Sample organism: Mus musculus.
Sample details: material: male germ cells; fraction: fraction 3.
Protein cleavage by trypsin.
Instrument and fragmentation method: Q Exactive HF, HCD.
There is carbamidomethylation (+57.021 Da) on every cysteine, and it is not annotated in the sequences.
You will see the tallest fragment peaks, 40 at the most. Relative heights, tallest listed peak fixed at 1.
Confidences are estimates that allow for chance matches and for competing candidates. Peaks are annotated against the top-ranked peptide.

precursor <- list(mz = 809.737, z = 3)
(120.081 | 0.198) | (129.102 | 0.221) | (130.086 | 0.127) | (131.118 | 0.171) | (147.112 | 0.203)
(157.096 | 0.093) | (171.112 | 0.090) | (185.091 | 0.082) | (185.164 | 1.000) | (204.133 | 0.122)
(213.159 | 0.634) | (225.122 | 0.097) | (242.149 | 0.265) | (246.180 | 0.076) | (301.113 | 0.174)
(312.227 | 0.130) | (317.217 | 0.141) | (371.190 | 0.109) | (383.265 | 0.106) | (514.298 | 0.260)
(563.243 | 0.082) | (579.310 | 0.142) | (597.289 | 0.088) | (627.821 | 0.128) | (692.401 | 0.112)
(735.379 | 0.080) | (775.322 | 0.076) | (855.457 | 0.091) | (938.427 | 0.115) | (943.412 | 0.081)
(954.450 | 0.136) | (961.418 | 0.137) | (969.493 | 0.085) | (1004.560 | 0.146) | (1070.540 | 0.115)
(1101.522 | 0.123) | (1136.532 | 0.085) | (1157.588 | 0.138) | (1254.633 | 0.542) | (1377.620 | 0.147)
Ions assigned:
147.112,y1 +K
246.180,y2 +V
317.217,y3 +A
579.310,y5 +FD
692.401,y6 +L
855.457,y7 +Y
969.493,y8 +N
1070.540,y9 +T
1157.588,y10 +S
1254.633,y11 +P
627.821,y11(2+)
213.159,b2 +IV
129.102,y1-H2O
130.086,y1-NH3
185.164,a2
157.096,int(PS-CO)
171.112,int(AV)
185.091,int(PS)
371.190,int(SVPS)
563.243,int(PSTNY)
120.081,F immonium
Top candidate: IVSSGN[Deamidated]GKNESVPSTNYLFDAVK
Chance of being right: 0.75
Lower-ranked matches: IVSSGNGKN[Deamidated]ESVPSTNYLFDAVK [0.15]
Same sequence; the site is what is uncertain.
Protein match: Cohesin subunit SA-3 (Stag3, O70576)
Measured neutral mass: 2426.189 Da